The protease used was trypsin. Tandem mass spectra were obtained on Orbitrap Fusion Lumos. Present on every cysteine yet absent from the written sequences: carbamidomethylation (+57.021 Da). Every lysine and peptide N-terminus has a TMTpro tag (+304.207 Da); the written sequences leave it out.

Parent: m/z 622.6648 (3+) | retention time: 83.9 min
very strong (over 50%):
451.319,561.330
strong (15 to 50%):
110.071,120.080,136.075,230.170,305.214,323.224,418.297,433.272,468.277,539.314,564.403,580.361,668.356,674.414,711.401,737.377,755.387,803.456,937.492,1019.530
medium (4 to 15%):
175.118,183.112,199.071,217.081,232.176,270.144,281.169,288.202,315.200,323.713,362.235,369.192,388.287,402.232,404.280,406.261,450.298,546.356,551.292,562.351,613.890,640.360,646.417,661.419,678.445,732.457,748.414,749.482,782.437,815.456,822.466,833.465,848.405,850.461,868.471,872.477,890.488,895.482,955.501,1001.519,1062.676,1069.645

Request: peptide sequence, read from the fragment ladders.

Precursor neutral mass is 1864.973 Da (m/z 622.6648, charge state 3+).

The y ions, taken from the C-terminus, build up from water plus a proton (19.018):
y1 451.319: +432.301 = K(+304.21)
y2 580.361: +129.042 = E
y3 711.401: +131.040 = M
y4 782.437: +71.036 = A
Gap between the last y ion and the whole peptide (MH+): 1083.54 = an open gap

b ladder as read from the N-terminus, with a proton (1.007) as the base:
b1 468.277: +467.270 = Y with the terminal +304.21
b2 539.314: +71.037 = A
b3 668.356: +129.042 = E
b4 755.387: +87.031 = S
b5 868.471: +113.084 = L/I
b6 955.501: +87.030 = S

Across the two ladders, b 955.501 to the complement of y 782.437: 129.05 = E

We match the spectrum to YAESLSEAMEK, calculated mass 1864.974 Da. The ladders do not distinguish L from I.

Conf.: confident, 99%
Fragment annotation:
- y1+, 451.319
- b4+, 755.387
- b3+, 668.356
- y2+, 580.361
- b4-H2O+, 737.377
- intact tag, 305.214
- Imm-Y, 136.075
- b1+, 468.277
- b2+, 539.314
- y3+, 711.401
- b6-H2O+, 937.492
- internal ES, 217.081
- internal ES-H2O, 199.071
- b5+, 868.471
- y2-H2O+, 562.351
- b6+, 955.501
- y4+, 782.437
- b5-H2O+, 850.461
- a3+, 640.360
Likely interfering peptide: QQIESEVANLK/3 at m/z 623.03, with b2+ 561.330, y2+ 564.403, b3+ 674.414, y3+ 678.445, y4+ 749.482, b4+ 803.456, b5+ 890.488, b6+ 1019.530